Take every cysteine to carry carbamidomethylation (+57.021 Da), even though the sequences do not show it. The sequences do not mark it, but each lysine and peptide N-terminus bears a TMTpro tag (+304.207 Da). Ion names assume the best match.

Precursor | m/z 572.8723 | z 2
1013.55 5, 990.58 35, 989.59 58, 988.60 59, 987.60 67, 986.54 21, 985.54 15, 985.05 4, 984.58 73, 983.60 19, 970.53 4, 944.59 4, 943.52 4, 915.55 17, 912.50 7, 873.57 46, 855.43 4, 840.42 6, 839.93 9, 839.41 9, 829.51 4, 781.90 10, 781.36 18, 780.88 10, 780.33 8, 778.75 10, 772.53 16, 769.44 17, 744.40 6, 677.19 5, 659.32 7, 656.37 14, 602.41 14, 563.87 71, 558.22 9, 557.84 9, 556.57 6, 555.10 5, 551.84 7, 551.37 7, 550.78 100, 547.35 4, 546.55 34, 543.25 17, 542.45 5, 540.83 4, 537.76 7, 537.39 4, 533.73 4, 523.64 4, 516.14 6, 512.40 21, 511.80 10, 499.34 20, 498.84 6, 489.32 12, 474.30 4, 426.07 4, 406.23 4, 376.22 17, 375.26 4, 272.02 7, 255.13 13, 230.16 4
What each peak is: prec-H2O(2+) = 563.87, b6 = 873.57, y7 = 769.44, y5 = 543.25, b1 = 376.22, b5 = 772.53, y6 = 656.37, b3 = 602.41, y2-NH3 = 255.13, b2 = 489.32, b4 = 659.32, b7 = 970.53
Plausible peptides:
  ALLGLTPR, 0.99
Modified residues: only the fixed ones; Chemical formula: C46[13C]7H94N12[15N]2O13; Calculated mass: 1143.7300 Da; Precursor mass error: +0.0 ppm; Intensity explained: 24%; Cleavages seen: 7 of 7; Measured neutral mass: 1143.730 Da; Residues whose order the peaks leave open: none

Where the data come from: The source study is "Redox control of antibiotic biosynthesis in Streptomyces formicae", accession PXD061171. Origin (species): Streptomyces formicae. The sample: material: whole-cell biomass; medium: SFM agar; time: 5 days growth. For digestion, trypsin was used. Fragmentation was carried out by CID, with Orbitrap Eclipse as the instrument. Fragment m/z values are accurate only to about 0.5.